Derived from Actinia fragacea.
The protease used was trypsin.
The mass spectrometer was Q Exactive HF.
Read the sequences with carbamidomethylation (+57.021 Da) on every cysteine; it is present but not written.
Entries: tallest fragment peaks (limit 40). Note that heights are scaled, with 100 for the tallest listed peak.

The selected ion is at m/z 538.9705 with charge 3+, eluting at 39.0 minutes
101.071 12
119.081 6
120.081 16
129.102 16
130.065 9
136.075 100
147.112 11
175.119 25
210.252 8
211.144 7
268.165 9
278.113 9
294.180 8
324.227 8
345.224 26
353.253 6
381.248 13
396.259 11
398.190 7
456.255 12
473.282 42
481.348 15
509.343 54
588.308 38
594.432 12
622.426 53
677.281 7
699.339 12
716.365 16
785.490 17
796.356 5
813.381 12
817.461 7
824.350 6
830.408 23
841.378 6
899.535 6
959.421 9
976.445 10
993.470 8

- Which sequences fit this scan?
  {"KGPLIIYNQDQGIR": "99%"}

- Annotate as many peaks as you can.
  immonium Q 101.07 | immonium Y 136.08 | y1 175.12 | internal-PL 211.14 | internal-GPL 268.17 | internal-YN 278.11 | internal-PLI 324.23 | y3 345.22 | internal-GPLI 381.25 | b4 396.26 | y4-NH3 456.26 | y4 473.28 | a5 481.35 | b5 509.34 | y5 588.31 | a6 594.43 | b6 622.43 | y6-NH3 699.34 | y6 716.37 | b7 785.49 | y7-NH3 813.38 | y7 830.41 | b8 899.54 | y8-NH3 976.45 | y8 993.47

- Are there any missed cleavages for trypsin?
  1, after K1.

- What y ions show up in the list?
  y1, y3, y4, y5, y6, y7 and y8.

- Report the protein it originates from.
  60S ribosomal protein L4-like (LOC116300912, A0A6P8IGA8, Actinia tenebrosa), residues 203 to 216.

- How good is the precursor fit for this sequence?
  Theoretical m/z = 538.9703, thus error = +0.5 ppm.